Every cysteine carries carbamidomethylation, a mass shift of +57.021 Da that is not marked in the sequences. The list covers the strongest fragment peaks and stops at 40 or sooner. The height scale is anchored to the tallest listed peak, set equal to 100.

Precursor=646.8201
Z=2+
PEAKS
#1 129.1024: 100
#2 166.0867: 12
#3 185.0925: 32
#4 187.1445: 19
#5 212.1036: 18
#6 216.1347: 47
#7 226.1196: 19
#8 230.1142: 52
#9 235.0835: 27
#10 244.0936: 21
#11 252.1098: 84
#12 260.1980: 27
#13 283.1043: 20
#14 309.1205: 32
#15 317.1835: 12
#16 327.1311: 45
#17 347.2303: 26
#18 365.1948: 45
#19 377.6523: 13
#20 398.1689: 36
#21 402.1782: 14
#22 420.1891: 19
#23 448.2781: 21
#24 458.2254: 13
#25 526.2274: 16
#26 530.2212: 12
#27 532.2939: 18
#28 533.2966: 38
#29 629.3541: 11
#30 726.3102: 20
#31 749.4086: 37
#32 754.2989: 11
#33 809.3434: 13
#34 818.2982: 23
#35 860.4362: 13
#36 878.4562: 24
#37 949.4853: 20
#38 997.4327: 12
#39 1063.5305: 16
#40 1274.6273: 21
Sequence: QTNAEAETTSKL, probability 0.99
Modified residues: none
Elemental formula: C52H89N15O23
Calculated monoisotopic mass: 1291.6256 Da
Mass error: +0.1 ppm
Matched intensity: 36%
Cleavages seen: 7 of 11
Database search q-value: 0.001
Protein's organism: Caenorhabditis elegans
Neutral mass: 1291.626 Da
Stretches of unproven order: Q1-T2, A6-T8, K11-L12
Ions assigned: b2-H2O (212.1036) | b2 (230.1142) | y2 (260.1980) | int. TSK (317.1835) | b3-NH3 (327.1311) | y3 (347.2303) | b4-NH3 (398.1689) | y4 (448.2781) | b5-H2O (526.2274) | b7-H2O (726.3102) | y7 (749.4086) | y8-H2O (860.4362) | y8 (878.4562) | y9 (949.4853) | y10 (1063.5305)

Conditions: The sample derives from Caenorhabditis elegans. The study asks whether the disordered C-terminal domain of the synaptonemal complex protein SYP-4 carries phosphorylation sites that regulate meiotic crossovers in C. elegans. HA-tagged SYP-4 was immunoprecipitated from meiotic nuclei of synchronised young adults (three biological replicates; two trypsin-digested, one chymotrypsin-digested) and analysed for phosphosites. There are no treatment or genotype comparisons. Experimental condition: strain: syp-4::ha(ie29); gfp::cosa-1(meIs8); genotype: HA-tagged SYP-4, GFP-tagged COSA-1; material: meiotic nuclei from germline; time: young adult (48 hours after L1); medium: peptone-enriched nematode growth medium with E. coli OP50; treatment: bait: anti-HA antibody (SYP-4::HA); extract: anti-HA immunoprecipitation, in-gel digestion. Protein cleavage by chymotrypsin.